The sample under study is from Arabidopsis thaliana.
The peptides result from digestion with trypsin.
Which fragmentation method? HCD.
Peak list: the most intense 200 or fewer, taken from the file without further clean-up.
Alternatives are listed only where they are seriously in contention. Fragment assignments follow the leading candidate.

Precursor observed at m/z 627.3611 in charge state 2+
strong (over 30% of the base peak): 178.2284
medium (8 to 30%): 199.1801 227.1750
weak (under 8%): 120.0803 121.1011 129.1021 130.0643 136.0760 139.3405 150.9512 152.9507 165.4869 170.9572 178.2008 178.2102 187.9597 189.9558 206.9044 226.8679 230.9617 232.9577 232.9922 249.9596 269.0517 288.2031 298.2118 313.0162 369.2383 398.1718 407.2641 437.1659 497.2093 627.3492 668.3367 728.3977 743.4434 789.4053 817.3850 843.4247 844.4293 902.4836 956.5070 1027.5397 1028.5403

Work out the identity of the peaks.
y3 +FLK 407.26, y6 +ASY 728.40, y7 +N(deam) 843.42, y8 +L 956.51, y9 +A 1027.54, b2 +IL 227.18, b3 +A 298.21, y1-H2O 129.10, a2 199.18, int SYF 398.17, int N(deam)ASY 437.17, immonium F 120.08, immonium Y 136.08, y7 isotope 844.43, y9 isotope 1028.54

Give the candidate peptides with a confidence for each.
{"ILALN(deam)ASYFLK": 0.99}

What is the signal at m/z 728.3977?
The identity of the m/z 728.3977 peak is y6: the last 6 residues (ASYFLK), charge 1+.